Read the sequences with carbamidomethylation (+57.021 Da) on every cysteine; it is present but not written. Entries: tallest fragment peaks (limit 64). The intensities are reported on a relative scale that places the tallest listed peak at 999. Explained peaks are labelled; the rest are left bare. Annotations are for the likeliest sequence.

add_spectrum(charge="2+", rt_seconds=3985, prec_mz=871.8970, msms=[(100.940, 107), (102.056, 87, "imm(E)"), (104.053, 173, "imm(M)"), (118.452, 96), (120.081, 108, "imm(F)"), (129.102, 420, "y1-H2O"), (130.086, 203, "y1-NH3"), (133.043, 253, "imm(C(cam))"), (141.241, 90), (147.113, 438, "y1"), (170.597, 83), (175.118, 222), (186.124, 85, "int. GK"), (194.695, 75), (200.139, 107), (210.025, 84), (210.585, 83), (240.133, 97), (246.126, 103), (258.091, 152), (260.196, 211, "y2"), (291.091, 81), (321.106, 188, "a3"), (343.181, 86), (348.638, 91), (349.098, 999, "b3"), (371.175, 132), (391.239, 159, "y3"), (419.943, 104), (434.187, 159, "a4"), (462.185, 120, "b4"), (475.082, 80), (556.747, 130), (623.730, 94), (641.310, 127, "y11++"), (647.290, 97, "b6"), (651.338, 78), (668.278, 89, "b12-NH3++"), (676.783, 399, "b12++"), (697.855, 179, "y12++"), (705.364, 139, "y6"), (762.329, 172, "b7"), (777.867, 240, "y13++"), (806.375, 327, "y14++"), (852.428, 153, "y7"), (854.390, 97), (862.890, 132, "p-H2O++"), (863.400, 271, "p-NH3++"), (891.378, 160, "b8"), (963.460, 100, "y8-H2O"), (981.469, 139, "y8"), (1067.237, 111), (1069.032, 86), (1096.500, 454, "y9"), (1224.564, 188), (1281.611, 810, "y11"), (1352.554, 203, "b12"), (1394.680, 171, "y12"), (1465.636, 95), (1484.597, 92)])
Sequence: MGCIGKDEFGQEMIK
Probability correct: 99%
Runners-up: none
PTMs: only the fixed ones
Molecular formula: C73H119N19O24S3
Calculated monoisotopic mass: 1741.7837 Da
Share of listed intensity explained: 74%
Bonds covered: 11 of 14
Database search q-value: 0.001
From protein: Adenosine kinase (AXG93_48s1130, A0A176VX86)
Protein positions: 92-106
Specificity: one end was not made by the enzyme

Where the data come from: Sample source (organism): Marchantia polymorpha. The enzyme used for digestion was trypsin. The spectra come from Q Exactive Plus, and fragmentation was by HCD.